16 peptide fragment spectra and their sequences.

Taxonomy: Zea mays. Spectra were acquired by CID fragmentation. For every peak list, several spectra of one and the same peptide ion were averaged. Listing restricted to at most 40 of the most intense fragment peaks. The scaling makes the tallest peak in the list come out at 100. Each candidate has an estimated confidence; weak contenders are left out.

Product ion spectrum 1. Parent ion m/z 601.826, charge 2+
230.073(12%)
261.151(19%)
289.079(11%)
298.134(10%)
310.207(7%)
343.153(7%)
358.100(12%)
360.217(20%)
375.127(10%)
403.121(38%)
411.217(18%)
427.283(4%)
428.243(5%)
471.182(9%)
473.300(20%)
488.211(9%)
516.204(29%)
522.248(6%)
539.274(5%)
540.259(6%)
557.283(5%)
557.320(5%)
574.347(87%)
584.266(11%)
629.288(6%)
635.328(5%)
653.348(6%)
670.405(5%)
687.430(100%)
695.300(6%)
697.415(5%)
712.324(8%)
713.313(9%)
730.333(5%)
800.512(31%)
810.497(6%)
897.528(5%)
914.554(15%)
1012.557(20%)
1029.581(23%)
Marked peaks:
- 261.15: y2
- 360.22: y3
- 473.30: y4
- 574.35: y5
- 687.43: y6
- 800.51: y7
- 914.55: y8
- 1029.58: y9
- 289.08: b2
- 403.12: b3
- 516.20: b4
- 629.29: b5
- 730.33: b6
- 557.32: y5-NH3
- 670.41: y6-NH3
- 897.53: y8-NH3
- 1012.56: y9-NH3
- 712.32: b6-H2O
- 713.31: b6-NH3
- 375.13: a3
- 488.21: a4
- 230.07: internal DN
- 343.15: internal DNL
- 427.28: internal ITLV
- 428.24: internal TLVN
Assignment: (ac)-MDNLITLVNK
Estimated probability: 0.99

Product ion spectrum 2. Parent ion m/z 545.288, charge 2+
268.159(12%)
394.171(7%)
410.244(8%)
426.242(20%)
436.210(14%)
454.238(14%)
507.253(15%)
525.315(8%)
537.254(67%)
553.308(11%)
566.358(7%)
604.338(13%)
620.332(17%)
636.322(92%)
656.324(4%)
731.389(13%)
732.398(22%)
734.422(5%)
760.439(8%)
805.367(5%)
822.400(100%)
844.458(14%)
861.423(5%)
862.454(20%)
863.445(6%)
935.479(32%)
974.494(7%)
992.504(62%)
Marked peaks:
- 436.21: y4
- 537.25: y5
- 636.32: y6
- 822.40: y7
- 935.48: y8
- 992.50: y9
- 268.16: b3
- 454.24: b4
- 553.31: b5
- 805.37: y7-NH3
- 974.49: y9-H2O
- 426.24: a4
- 525.32: a5
Assignment: PGLWVTSSSR
Estimated probability: 0.99

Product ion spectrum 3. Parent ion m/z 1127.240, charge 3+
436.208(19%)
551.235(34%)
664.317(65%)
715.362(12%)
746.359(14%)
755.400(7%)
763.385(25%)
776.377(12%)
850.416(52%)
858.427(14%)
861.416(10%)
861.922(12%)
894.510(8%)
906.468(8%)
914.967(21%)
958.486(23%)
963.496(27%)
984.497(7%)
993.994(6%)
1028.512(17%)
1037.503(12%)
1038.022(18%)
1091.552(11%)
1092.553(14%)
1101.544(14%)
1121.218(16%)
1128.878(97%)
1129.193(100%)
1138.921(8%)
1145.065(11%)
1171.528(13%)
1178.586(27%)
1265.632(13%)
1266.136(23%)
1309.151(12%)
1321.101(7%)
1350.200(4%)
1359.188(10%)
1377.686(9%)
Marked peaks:
- 436.21: y4
- 551.24: y5
- 664.32: y6
- 763.39: y7
- 850.42: y8
- 963.50: y9
- 1091.55: y10
- 1178.59: y11
- 1377.69: y13
- 776.38: y15²⁺
- 861.42: y17²⁺
- 894.51: b8
- 858.43: b17²⁺
- 914.97: b18²⁺
- 958.49: b19²⁺
- 1037.50: b21²⁺
- 1101.54: b22²⁺
- 1145.07: b23²⁺
- 1265.63: b25²⁺
- 1309.15: b26²⁺
- 746.36: y7-NH3
- 755.40: b15-H2O²⁺
- 906.47: b18-NH3²⁺
- 1028.51: b21-H2O²⁺
- 1092.55: b22-H2O²⁺
- 1121.22: precursor-H2O³⁺
- 861.92: y17²⁺ iso1
- 1038.02: b21²⁺ iso1
- 1266.14: b25²⁺ iso1
Assignment: LVLDKPLDGGSDAFVMGLSSAQSQLSVLDSSSR
Estimated probability: 0.90

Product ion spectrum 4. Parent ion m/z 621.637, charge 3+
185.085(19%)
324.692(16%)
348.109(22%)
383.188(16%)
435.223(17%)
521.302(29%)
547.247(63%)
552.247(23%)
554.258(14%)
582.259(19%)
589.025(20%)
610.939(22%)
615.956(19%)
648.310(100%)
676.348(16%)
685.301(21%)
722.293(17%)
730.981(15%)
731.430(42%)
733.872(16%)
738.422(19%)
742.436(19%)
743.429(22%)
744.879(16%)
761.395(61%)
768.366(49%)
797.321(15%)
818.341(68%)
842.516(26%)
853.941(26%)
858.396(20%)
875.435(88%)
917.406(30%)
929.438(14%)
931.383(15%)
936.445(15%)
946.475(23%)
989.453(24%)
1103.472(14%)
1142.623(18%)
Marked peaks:
- 648.31: y6
- 761.40: y7
- 875.44: y8
- 946.48: y9
- 818.34: b7
- 917.41: b8
- 929.44: y9-NH3
- 685.30: b6-H2O
- 615.96: precursor-NH3³⁺
Assignment: MSFHTVDVANLTDDLGK
Estimated probability: 0.90

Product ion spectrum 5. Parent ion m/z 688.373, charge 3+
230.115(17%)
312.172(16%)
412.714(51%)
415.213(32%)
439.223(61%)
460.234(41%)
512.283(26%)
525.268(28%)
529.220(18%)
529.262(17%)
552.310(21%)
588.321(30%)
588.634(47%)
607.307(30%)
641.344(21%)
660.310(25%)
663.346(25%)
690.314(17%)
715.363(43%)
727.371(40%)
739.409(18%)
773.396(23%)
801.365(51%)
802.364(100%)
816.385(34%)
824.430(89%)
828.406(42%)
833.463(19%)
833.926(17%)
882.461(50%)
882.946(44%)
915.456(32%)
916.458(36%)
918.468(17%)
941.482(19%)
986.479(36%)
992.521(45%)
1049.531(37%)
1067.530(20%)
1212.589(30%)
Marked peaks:
- 312.17: y2
- 512.28: y4
- 727.37: y6
- 824.43: y7
- 412.71: y7²⁺
- 992.52: y9
- 1049.53: y10
- 525.27: y10²⁺
- 1212.59: y11
- 663.35: y12²⁺
- 833.93: y15²⁺
- 882.46: y16²⁺
- 588.63: y16³⁺
- 439.22: y8-H2O²⁺
- 833.46: b8-H2O
- 552.31: internal PNVQI
- 715.36: internal PNVQIY
Assignment: LSVPNVQIYGPAPSQTVHR
Estimated probability: 0.99

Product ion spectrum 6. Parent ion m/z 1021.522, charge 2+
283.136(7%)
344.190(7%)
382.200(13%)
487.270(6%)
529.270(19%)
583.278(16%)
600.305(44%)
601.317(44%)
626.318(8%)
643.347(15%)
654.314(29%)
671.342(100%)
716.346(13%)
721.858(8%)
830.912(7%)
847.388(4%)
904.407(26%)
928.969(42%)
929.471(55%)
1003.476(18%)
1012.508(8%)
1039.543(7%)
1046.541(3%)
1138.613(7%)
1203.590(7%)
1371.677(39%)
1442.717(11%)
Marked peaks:
- 601.32: y5
- 716.35: y6
- 847.39: y7
- 904.41: y8
- 1003.48: y9
- 1203.59: y11
- 1371.68: y13
- 1442.72: y14
- 721.86: y14²⁺
- 830.91: y16²⁺
- 928.97: y18²⁺
- 283.14: b3
- 382.20: b4
- 529.27: b5
- 600.31: b6
- 671.34: b7
- 1039.54: b11
- 1138.61: b12
- 583.28: b6-NH3
- 654.31: b7-NH3
- 643.35: a7
- 1012.51: precursor-H2O²⁺
- 344.19: internal PVF
- 929.47: y18²⁺ iso1
Assignment: NAPVFAAPATVVGMDPTVER
Estimated probability: 0.99

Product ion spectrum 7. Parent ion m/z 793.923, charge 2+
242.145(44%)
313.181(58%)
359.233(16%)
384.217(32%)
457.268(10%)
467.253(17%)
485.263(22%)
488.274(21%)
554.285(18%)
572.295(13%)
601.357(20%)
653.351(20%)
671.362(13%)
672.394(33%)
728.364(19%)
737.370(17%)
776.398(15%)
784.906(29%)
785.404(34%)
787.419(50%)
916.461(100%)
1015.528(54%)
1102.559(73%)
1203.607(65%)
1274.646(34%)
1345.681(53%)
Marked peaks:
- 359.23: y3
- 488.27: y4
- 601.36: y5
- 672.39: y6
- 787.42: y7
- 916.46: y8
- 1015.53: y9
- 1102.56: y10
- 1203.61: y11
- 1274.65: y12
- 1345.68: y13
- 737.37: y14²⁺
- 242.15: b2
- 313.18: b3
- 384.22: b4
- 485.26: b5
- 572.30: b6
- 671.36: b7
- 728.36: y14-H2O²⁺
- 467.25: b5-H2O
- 554.29: b6-H2O
- 653.35: b7-H2O
- 457.27: a5
- 784.91: precursor-H2O²⁺
- 785.40: precursor-NH3²⁺
Assignment: LQAATSVEDALEIAR
Estimated probability: 0.99

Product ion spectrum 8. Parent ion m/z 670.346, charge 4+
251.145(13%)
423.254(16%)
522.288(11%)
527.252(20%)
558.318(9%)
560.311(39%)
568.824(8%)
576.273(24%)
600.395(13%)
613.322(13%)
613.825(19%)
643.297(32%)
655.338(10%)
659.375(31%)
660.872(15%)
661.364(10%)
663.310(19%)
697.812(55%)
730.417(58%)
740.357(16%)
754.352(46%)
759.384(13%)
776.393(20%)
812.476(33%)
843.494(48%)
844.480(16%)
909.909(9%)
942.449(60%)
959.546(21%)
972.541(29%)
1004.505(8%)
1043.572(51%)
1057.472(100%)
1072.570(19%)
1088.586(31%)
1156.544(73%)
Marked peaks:
- 423.25: y3
- 560.31: y4
- 659.38: y5
- 730.42: y6
- 843.49: y7
- 972.54: y8
- 1043.57: y9
- 522.29: y9²⁺
- 663.31: b6
- 776.39: b7
- 1004.51: b9
- 576.27: b10²⁺
- 697.81: b13²⁺
- 754.35: b14²⁺
- 909.91: b17-NH3²⁺
Assignment: NKPDHALVEM(ox)ADGLQAELAVHYLK
Estimated probability: 0.99

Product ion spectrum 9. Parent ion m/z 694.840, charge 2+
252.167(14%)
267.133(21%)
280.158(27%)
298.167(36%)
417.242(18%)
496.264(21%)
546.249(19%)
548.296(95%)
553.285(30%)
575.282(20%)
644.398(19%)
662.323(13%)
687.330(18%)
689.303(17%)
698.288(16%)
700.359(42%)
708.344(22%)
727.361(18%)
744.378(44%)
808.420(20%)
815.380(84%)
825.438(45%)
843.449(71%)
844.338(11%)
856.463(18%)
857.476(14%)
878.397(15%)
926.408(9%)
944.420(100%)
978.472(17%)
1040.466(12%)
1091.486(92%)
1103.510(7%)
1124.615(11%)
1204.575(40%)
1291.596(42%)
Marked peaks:
- 496.26: y4
- 553.29: y5
- 700.36: y6
- 815.38: y7
- 944.42: y8
- 1091.49: y9
- 546.25: y9²⁺
- 1204.58: y10
- 1291.60: y11
- 298.17: b3
- 689.30: b6
- 1040.47: b9
- 926.41: y8-H2O
- 280.16: b3-H2O
Assignment: PSLFEDFGFTTK
Estimated probability: 0.99

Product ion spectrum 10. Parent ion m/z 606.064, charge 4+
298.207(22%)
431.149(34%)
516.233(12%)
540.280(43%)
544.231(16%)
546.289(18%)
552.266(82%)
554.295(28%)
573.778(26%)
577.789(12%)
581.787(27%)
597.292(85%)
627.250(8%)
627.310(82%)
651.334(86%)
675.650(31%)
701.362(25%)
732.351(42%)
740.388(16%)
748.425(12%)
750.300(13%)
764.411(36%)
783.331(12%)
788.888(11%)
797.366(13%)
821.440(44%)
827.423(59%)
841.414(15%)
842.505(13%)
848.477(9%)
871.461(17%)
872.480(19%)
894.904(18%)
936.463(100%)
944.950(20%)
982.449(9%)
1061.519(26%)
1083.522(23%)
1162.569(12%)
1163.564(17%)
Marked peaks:
- 540.28: y4
- 627.31: y5
- 740.39: y6
- 827.42: y7
- 1061.52: y9
- 1162.57: y10
- 581.79: y10²⁺
- 894.90: y15²⁺
- 675.65: y17³⁺
- 732.35: y19³⁺
- 577.79: y20⁴⁺
- 298.21: b3
- 748.43: b7
- 573.78: b10²⁺
- 841.41: b15²⁺
- 788.89: b14-H2O²⁺
- 1163.56: y10 iso1
Assignment: LLAVHVDTC(cam)HLTSFSLSHEVR
Estimated probability: 0.99

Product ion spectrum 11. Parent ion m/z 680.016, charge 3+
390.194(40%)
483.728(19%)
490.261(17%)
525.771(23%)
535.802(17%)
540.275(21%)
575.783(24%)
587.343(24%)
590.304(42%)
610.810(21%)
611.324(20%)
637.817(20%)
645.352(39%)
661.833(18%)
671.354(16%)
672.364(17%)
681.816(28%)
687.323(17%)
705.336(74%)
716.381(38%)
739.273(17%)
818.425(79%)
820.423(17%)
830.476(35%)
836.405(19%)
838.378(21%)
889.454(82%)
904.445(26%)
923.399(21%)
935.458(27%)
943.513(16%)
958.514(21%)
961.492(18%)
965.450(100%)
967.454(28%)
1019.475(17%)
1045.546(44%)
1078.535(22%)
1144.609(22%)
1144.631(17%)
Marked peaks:
- 390.19: y4
- 590.30: y6
- 705.34: y7
- 818.43: y8
- 889.45: y9
- 836.41: b7
- 965.45: b8
- 1078.54: b9
- 610.81: b11²⁺
- 687.32: y7-H2O
Assignment: LIDEHVEELAALDTVDAGK
Estimated probability: 0.90

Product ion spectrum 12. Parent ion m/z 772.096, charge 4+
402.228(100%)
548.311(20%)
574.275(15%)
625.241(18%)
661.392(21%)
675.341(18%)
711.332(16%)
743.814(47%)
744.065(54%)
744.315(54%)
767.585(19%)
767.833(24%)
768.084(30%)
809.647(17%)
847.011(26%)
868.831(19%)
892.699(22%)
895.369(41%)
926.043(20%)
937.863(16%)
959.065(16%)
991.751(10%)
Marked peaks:
- 402.23: y4
- 574.28: y6
- 711.33: y7
- 868.83: y16²⁺
- 625.24: y17³⁺
- 926.04: y25³⁺
- 959.07: y26³⁺
- 743.81: y27⁴⁺
- 548.31: b5
- 661.39: b6
- 675.34: b12²⁺
- 895.37: b24³⁺
- 767.59: precursor-H2O⁴⁺
- 767.83: precursor-NH3⁴⁺
- 744.07: y27⁴⁺ iso1
- 744.32: y27⁴⁺ iso2
- 768.08: precursor-NH3⁴⁺ iso1
Assignment: LPVTHIGDELHHSGWNSC(cam)SSC(cam)HGDPSAK
Estimated probability: 0.90

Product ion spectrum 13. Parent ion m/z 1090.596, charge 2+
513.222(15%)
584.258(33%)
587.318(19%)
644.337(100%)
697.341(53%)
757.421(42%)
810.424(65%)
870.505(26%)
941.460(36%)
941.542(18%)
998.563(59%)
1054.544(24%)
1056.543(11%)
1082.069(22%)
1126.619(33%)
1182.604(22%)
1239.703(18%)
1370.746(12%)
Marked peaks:
- 587.32: y5
- 644.34: y6
- 757.42: y7
- 870.51: y8
- 941.54: y9
- 998.56: y10
- 1126.62: y11
- 1239.70: y12
- 1370.75: y13
- 513.22: b5
- 584.26: b6
- 697.34: b7
- 810.42: b8
- 941.46: b9
- 1054.54: b10
- 1182.60: b11
- 1082.07: precursor-NH3²⁺
Assignment: PSAEQALLMLQGALIGAQNVR
Estimated probability: 0.99

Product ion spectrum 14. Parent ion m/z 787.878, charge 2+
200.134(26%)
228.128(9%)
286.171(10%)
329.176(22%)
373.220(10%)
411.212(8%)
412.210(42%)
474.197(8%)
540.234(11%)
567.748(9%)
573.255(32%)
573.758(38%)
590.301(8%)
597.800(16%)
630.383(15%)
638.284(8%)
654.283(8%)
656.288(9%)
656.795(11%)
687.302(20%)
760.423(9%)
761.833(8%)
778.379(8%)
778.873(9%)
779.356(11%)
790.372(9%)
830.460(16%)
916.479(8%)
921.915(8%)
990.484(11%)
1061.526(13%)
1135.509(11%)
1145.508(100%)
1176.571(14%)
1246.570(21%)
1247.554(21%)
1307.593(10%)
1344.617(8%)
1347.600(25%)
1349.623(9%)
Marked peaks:
- 540.23: y4
- 687.30: y5
- 1145.51: y9
- 573.26: y9²⁺
- 1246.57: y10
- 1347.60: y11
- 228.13: b2
- 329.18: b3
- 412.21: b4-H2O
- 200.13: a2
- 778.87: precursor-H2O²⁺
- 779.36: precursor-NH3²⁺
- 573.76: y9²⁺ iso1
- 1247.55: y10 iso1
Assignment: NITTPDFVFYSDR
Estimated probability: 0.90

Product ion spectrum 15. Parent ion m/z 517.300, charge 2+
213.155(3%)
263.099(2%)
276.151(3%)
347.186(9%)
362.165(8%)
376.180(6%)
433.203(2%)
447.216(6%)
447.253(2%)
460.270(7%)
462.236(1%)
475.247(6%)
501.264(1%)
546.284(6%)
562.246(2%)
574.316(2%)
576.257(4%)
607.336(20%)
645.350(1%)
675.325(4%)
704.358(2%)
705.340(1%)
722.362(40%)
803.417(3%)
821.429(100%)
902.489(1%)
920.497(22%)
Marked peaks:
- 276.15: y2
- 347.19: y3
- 460.27: y4
- 607.34: y5
- 722.36: y6
- 821.43: y7
- 920.50: y8
- 213.16: b2
- 574.32: b5
- 704.36: y6-H2O
- 705.34: y6-NH3
- 803.42: y7-H2O
- 902.49: y8-H2O
- 263.10: internal DF
- 362.17: internal VDF
- 376.18: internal DFL
- 447.22: internal DFLA
- 475.25: internal VDFL
Assignment: LVVDFLAEK
Estimated probability: 0.99

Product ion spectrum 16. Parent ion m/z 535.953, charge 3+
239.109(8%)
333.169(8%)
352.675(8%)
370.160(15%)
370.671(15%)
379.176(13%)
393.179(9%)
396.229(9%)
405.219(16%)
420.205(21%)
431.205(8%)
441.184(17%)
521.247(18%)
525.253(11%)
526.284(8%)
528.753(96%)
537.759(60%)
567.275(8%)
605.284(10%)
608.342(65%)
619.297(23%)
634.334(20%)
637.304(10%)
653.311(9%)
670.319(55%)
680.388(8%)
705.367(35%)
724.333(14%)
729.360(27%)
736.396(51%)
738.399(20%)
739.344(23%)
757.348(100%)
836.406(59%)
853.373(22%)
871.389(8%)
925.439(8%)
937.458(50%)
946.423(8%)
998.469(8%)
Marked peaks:
- 608.34: y6
- 736.40: y8
- 670.32: b7
- 757.35: b8
- 379.18: b8²⁺
- 739.34: b8-H2O
- 729.36: a8
- 405.22: internal PAVH
Assignment: NRPSSAGSIGAPAVHGK
Estimated probability: 0.90